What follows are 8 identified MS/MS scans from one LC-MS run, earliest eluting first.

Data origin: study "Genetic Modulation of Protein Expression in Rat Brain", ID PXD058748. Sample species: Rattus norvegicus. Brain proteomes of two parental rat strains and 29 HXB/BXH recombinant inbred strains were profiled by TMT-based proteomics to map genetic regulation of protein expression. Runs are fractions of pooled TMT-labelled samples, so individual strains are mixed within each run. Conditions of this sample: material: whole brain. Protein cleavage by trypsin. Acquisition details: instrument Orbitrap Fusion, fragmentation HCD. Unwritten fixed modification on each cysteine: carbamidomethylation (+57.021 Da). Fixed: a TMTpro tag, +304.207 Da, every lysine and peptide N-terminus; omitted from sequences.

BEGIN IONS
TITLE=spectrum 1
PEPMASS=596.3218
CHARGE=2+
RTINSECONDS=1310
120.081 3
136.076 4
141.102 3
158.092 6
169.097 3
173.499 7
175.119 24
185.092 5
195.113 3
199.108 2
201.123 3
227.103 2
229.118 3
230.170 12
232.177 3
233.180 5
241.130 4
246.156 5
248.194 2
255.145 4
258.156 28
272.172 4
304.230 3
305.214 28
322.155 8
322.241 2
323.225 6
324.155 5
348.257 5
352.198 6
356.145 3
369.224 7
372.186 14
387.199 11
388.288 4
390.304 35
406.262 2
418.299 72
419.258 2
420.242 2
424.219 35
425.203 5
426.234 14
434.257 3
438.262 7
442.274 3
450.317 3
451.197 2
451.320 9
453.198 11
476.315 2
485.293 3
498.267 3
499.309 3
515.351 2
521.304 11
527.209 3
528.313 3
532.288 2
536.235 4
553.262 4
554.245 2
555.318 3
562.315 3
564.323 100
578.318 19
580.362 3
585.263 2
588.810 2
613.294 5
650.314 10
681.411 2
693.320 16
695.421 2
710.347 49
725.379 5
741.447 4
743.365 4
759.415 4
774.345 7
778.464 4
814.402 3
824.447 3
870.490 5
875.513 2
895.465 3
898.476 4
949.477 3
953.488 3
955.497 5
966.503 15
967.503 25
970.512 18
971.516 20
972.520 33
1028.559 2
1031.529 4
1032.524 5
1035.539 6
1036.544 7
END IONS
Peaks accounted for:
- y1-NH3, 158.092
- y1, 175.119
- y2-CH4SO, 258.156
- cleaved tag, 305.214
- y2, 322.155
- y3-CH4SO, 387.199
- a1, 390.304
- b1, 418.299
- y3, 451.197
- b2, 515.351
- parent-CH4SO(2+), 564.323
- y5-CH4SO, 613.294
- y6-CH4SO, 710.347
- b4, 741.447
- y6, 774.345
- b5, 870.490
Match: IPPEEM[Oxidation]R - 0.95
Molecular formula: C45[13C]7H87N11[15N]2O16S
Calculated monoisotopic mass: 1190.6290 Da
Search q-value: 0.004

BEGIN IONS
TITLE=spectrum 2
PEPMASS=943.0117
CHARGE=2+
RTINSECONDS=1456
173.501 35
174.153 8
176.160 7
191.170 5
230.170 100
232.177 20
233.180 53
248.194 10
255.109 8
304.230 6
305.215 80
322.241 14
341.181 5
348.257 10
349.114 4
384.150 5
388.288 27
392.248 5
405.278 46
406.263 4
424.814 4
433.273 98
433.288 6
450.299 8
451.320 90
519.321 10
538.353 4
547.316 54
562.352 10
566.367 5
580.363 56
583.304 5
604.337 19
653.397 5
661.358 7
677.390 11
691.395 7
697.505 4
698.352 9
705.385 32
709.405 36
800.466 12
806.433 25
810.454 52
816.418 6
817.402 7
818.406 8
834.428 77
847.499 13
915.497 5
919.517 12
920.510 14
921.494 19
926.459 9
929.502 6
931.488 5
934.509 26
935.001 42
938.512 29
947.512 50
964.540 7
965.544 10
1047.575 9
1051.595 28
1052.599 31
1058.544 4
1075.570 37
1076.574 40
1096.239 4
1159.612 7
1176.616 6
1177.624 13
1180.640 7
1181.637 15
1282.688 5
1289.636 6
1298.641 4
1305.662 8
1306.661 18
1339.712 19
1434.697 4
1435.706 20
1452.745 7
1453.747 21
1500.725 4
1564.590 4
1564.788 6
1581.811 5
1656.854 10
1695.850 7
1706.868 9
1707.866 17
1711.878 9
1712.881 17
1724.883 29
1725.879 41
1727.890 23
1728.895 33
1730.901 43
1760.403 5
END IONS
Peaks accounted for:
- cleaved tag, 305.215
- a1, 405.278
- b1, 433.273
- y1, 451.320
- a2, 519.321
- b2, 547.316
- y2-H2O, 562.352
- y2, 580.363
- b3, 604.337
- a4, 677.390
- y3-H2O, 691.395
- b4, 705.385
- y3, 709.405
- a5, 806.433
- y4, 810.454
- b5-H2O, 816.418
- b5-NH3, 817.402
- b5, 834.428
- a6, 919.517
- y5-NH3, 921.494
- b6-H2O, 929.502
- y5, 938.512
- b6, 947.512
- a7, 1047.575
- y6, 1051.595
- y6 M+1, 1052.599
- b7-NH3, 1058.544
- b7, 1075.570
- b7 M+1, 1076.574
- b8, 1176.616
- y7, 1180.640
- b9, 1305.662
- b10, 1434.697
- y10, 1452.745
Match: QNGTELQTEEK - 0.99
Molecular formula: C67[13C]14H135N17[15N]4O29
Calculated monoisotopic mass: 1884.0086 Da
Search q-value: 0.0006

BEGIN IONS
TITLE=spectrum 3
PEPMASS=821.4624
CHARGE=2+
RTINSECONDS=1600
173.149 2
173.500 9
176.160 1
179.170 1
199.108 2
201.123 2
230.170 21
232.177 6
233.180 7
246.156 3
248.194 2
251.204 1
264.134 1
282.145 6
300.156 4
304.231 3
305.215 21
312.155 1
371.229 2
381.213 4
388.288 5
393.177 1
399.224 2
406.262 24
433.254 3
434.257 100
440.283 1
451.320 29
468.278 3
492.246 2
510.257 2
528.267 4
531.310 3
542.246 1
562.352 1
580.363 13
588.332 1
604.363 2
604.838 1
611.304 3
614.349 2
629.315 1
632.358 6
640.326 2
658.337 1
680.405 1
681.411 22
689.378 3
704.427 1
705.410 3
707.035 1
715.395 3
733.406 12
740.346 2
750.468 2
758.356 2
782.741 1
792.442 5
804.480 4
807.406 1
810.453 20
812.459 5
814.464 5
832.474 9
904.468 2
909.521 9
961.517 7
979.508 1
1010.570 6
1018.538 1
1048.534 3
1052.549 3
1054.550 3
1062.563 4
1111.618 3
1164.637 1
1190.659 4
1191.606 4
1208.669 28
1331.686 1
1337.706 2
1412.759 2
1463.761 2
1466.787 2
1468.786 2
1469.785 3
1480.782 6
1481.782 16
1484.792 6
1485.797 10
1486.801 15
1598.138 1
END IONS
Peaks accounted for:
- int. PT, 199.108
- int. TV, 201.123
- int. PTT-H2O, 282.145
- int. PTT, 300.156
- cleaved tag, 305.215
- int. PTTV, 399.224
- a1, 406.262
- b1, 434.257
- y1, 451.320
- int. PTTVE, 528.267
- b2, 531.310
- y2-H2O, 562.352
- y2, 580.363
- a3, 604.363
- y8(2+), 604.838
- b3-H2O, 614.349
- int. PTTVET, 629.315
- b3, 632.358
- y3, 681.411
- a4, 705.410
- b4-H2O, 715.395
- b4, 733.406
- y4-H2O, 792.442
- a5, 804.480
- y4, 810.453
- parent-H2O(2+), 812.459
- b5-H2O, 814.464
- b5, 832.474
- y5, 909.521
- b6, 961.517
- y6, 1010.570
- b7, 1062.563
- y7, 1111.618
- y8-H2O, 1190.659
- b8, 1191.606
- y8, 1208.669
Match: EPTTVETEK - 0.99
Molecular formula: C59[13C]14H122N12[15N]4O25
Calculated monoisotopic mass: 1640.9118 Da
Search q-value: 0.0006
Protein's organism: Rattus norvegicus

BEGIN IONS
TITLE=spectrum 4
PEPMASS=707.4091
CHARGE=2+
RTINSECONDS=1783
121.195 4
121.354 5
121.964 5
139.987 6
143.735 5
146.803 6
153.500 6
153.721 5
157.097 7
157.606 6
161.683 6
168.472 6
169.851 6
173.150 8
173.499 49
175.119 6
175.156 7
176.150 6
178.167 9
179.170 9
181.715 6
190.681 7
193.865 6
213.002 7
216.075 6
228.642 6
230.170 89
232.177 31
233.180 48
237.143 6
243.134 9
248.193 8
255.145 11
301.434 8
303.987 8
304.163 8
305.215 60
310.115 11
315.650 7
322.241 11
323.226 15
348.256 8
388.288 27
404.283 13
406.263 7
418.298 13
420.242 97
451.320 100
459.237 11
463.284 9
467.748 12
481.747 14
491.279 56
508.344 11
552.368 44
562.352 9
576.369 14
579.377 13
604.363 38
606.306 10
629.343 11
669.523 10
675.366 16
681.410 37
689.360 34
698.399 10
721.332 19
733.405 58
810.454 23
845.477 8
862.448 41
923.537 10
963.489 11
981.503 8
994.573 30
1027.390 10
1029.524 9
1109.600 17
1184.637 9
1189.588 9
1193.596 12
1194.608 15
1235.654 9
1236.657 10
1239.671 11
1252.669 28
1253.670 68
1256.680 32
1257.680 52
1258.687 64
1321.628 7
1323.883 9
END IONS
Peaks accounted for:
- cleaved tag, 305.215
- b1, 420.242
- y1, 451.320
- a2, 463.284
- b2, 491.279
- y2, 552.368
- a3, 576.369
- b3, 604.363
- y3, 681.410
- parent-H2O(2+), 698.399
- b4, 733.405
- y4, 810.454
- b5, 862.448
- y5, 923.537
- b6, 963.489
- y6, 994.573
Match: DALEETK - 0.99
Molecular formula: C49[13C]14H106N10[15N]4O21
Calculated monoisotopic mass: 1412.8008 Da
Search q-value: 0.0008
Protein's organism: Rattus norvegicus

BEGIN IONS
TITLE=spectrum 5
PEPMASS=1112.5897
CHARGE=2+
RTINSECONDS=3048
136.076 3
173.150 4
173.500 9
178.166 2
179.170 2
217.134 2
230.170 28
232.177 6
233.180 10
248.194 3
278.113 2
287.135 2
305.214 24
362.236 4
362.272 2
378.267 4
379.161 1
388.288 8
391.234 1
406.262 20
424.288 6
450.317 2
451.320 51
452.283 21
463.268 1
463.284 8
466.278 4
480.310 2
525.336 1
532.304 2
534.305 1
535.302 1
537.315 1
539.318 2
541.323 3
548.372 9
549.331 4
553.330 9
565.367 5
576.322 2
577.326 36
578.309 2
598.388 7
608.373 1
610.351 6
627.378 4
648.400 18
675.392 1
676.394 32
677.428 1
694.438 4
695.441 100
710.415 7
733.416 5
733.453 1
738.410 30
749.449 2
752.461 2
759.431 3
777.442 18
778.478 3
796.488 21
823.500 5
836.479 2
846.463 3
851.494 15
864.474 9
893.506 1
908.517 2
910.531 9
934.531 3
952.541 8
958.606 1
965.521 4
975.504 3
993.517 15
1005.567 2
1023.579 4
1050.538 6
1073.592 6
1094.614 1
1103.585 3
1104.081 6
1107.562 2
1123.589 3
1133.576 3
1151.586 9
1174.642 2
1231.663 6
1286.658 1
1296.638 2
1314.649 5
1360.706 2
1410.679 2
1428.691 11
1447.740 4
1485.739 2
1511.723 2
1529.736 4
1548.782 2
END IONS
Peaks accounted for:
- Y immonium, 136.076
- int. YN, 278.113
- cleaved tag, 305.214
- a1, 378.267
- int. TYN, 379.161
- b1, 406.262
- y1, 451.320
- b2, 463.284
- a3, 549.331
- b3, 577.326
- y2, 598.388
- a4, 648.400
- b4, 676.394
- y3-H2O, 677.428
- y3, 695.441
- a5, 749.449
- b5-H2O, 759.431
- b5, 777.442
- y4-H2O, 778.478
- y4, 796.488
- a6, 836.479
- b6-H2O, 846.463
- b6, 864.474
- y5-NH3, 893.506
- y5, 910.531
- a7, 965.521
- b7-H2O, 975.504
- b7, 993.517
- b8, 1050.538
- y6, 1073.592
- parent-H2O(2+), 1103.585
- parent-NH3(2+), 1104.081
- a9, 1123.589
- b9-H2O, 1133.576
- b9, 1151.586
- y7, 1174.642
- y8, 1231.663
- a10, 1286.658
- b10-H2O, 1296.638
- b10, 1314.649
- y9, 1360.706
- b11-H2O, 1410.679
- b11, 1428.691
- y10, 1447.740
- b12-H2O, 1511.723
- b12, 1529.736
- y11, 1548.782
Match: TGNVTSEGTYNTPFK - 0.99
Molecular formula: C86[13C]14H156N20[15N]4O32
Calculated monoisotopic mass: 2223.1669 Da
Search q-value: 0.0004
Protein's organism: Rattus norvegicus

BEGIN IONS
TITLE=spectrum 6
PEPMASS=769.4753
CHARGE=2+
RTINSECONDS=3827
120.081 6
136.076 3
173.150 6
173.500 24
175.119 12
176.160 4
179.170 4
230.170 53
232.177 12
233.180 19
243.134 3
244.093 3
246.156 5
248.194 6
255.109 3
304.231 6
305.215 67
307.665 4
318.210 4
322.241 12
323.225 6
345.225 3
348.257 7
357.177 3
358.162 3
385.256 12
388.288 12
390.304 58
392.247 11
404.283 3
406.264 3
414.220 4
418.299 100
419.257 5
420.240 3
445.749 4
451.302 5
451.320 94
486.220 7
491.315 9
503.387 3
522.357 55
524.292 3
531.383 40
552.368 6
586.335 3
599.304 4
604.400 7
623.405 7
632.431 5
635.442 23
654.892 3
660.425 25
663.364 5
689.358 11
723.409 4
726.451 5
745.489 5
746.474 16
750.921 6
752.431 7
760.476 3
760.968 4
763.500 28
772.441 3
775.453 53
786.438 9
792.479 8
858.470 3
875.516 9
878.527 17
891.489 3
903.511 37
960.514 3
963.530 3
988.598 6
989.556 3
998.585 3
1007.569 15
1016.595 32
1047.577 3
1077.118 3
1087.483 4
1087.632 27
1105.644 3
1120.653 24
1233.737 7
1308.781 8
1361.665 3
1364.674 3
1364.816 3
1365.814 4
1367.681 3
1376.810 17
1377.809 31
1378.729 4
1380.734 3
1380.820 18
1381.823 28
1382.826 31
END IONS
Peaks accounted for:
- int. LE, 243.134
- int. DQ, 244.093
- cleaved tag, 305.215
- int. DQL, 357.177
- int. LED, 358.162
- a1, 390.304
- b1, 418.299
- y1, 451.320
- int. LEDQ, 486.220
- a2, 503.387
- y2, 522.357
- b2, 531.383
- a3, 632.431
- y3, 635.442
- b3, 660.425
- y4-H2O, 745.489
- y4-NH3, 746.474
- parent-H2O(2+), 760.476
- parent-NH3(2+), 760.968
- y4, 763.500
- b4, 775.453
- a5, 875.516
- y5, 878.527
- b5, 903.511
- a6, 988.598
- y6-H2O, 989.556
- b6-H2O, 998.585
- y6, 1007.569
- b6, 1016.595
- b7, 1087.632
- y7, 1120.653
Match: ILEDQLAK - 0.99
Molecular formula: C57[13C]14H122N12[15N]4O20
Calculated monoisotopic mass: 1536.9372 Da
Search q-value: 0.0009

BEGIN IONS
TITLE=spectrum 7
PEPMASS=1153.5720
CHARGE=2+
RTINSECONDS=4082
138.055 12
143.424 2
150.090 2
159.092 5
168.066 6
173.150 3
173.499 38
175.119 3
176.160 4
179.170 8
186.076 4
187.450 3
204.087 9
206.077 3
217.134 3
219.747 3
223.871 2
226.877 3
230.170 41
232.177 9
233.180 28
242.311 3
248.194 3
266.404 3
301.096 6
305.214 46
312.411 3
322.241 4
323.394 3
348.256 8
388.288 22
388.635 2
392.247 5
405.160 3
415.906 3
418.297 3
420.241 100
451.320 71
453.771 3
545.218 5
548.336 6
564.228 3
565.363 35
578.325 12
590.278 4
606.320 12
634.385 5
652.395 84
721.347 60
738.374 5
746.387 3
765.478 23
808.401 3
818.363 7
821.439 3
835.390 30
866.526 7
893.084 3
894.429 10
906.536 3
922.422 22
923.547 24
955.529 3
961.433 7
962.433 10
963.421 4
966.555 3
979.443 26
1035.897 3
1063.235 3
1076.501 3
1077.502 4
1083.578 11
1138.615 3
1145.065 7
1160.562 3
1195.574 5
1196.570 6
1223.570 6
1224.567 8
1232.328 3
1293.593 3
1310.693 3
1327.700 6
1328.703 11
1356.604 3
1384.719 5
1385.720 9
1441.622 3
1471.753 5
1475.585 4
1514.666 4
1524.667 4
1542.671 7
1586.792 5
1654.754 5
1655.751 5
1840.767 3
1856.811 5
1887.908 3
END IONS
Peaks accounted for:
- W immonium, 159.092
- cleaved tag, 305.214
- a1, 392.247
- int. PFC, 405.160
- b1, 420.241
- y1, 451.320
- y2-NH3, 548.336
- y2, 565.363
- a2, 578.325
- b2, 606.320
- y3-H2O, 634.385
- y3, 652.395
- b3, 721.347
- y4, 765.478
- b4-NH3, 818.363
- b4, 835.390
- y5, 866.526
- a5, 894.429
- b5, 922.422
- y6, 923.547
- b6-H2O, 961.433
- b6, 979.443
- b7, 1076.501
- b7 M+1, 1077.502
- y7, 1083.578
- parent-NH3(2+), 1145.065
- a8, 1195.574
- a8 M+1, 1196.570
- b8, 1223.570
- b8 M+1, 1224.567
- y9, 1327.700
- y10, 1384.719
- y11, 1471.753
- b12, 1654.754
- b12 M+1, 1655.751
Match: DWDNSGPFCGTISNK - 0.99
Molecular formula: C88[13C]14H154N22[15N]4O32S
Calculated monoisotopic mass: 2305.1294 Da
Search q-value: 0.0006
Protein's organism: Rattus norvegicus

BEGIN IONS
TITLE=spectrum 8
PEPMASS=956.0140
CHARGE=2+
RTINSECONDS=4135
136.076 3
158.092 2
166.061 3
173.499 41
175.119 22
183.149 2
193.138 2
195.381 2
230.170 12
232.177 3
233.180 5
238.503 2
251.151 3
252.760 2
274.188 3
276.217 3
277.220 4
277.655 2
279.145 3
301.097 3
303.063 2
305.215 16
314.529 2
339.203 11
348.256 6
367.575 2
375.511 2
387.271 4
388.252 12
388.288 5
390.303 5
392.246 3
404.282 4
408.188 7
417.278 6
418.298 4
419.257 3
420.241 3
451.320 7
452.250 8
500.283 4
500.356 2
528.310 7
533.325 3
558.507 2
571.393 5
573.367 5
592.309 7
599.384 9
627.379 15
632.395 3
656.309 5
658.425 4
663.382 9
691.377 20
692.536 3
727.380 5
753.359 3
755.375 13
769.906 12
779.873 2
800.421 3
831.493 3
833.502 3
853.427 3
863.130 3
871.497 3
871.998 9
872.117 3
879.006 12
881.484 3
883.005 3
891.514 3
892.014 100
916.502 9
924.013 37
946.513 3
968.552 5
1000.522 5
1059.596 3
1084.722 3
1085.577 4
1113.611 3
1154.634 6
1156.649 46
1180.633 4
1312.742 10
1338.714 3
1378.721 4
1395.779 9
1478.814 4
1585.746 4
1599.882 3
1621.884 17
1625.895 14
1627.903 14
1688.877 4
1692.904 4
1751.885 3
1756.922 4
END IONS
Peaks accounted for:
- y1-NH3, 158.092
- y1, 175.119
- y2, 274.188
- cleaved tag, 305.215
- y3, 387.271
- b1, 452.250
- y4, 500.356
- y5, 571.393
- b3-CH4SO, 592.309
- b3, 656.309
- y6, 658.425
- b4-CH4SO, 691.377
- a4, 727.380
- b4, 755.375
- parent-CH4SO(2+), 924.013
- y8, 946.513
- y9, 1059.596
- y10, 1156.649
- y12, 1312.742
- y13-CH4SO, 1395.779
Match: M[Oxidation]M[Oxidation]GVPLQCSALLVR - 0.99
Molecular formula: C75[13C]7H144N20[15N]2O23S3
Calculated monoisotopic mass: 1910.0112 Da
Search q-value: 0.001
Protein's organism: Rattus norvegicus